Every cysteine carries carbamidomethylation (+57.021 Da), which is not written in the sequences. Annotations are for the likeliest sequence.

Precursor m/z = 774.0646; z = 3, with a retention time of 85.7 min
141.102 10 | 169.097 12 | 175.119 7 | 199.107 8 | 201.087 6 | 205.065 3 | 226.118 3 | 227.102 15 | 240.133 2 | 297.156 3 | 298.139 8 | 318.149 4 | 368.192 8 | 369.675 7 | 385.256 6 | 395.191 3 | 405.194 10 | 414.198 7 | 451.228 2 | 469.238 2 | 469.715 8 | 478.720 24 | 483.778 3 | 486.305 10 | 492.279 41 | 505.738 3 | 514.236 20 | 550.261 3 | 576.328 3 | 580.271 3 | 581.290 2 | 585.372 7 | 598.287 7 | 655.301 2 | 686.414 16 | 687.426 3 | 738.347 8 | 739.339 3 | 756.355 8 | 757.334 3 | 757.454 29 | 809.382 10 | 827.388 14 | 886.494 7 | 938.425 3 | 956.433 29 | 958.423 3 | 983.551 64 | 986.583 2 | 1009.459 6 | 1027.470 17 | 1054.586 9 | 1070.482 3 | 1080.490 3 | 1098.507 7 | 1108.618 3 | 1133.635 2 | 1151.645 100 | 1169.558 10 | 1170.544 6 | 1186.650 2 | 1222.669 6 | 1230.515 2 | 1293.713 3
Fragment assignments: 141.102 (a2); 169.097 (b2); 175.119 (y1); 199.107 (internal TP); 201.087 (internal AE); 226.118 (b3); 227.102 (internal PE); 240.133 (internal AAP); 297.156 (b4); 298.139 (internal APE); 368.192 (b5); 385.256 (y3); 395.191 (internal PAPE); 451.228 (b6-18); 469.238 (b6); 486.305 (y4); 492.279 (y9^2); 576.328 (y11^2); 580.271 (b7-18); 585.372 (y5); 598.287 (b7); 655.301 (b8); 686.414 (y6); 738.347 (b9-18); 756.355 (b9); 757.454 (y7); 809.382 (b10-18); 827.388 (b10); 886.494 (y8); 938.425 (b11-18); 956.433 (b11); 983.551 (y9); 1009.459 (b12-18); 1027.470 (b12); 1054.586 (y10); 1080.490 (b13-18); 1098.507 (b13); 1133.635 (y11-18); 1151.645 (y11); 1169.558 (b14); 1222.669 (y12); 1293.713 (y13)
Leading candidate: PAGAATEGTAEAAAPAPEATVTPIR [0.99]
Mods: none
Elemental formula: C99H162N28O36
Precursor error: +0.6 ppm
Intensity explained: 81%
Cleavages seen: 22 of 24
Source protein: Transcriptional regulator (Bd3830, Q6MGU1)
Taxon: Bdellovibrio bacteriovorus
Observed mass: 2319.172 Da
Residues the ladder does not order: P1-A2, P23-I24

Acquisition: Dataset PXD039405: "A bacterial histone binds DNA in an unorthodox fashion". Recorded for this sample: organism: Bdellovibrio bacteriovorus; material: cells; extract: whole cell extract; method: Q Exactive, HCD, 120 min gradient. Peptides were generated by digestion with trypsin. Fragmented by HCD.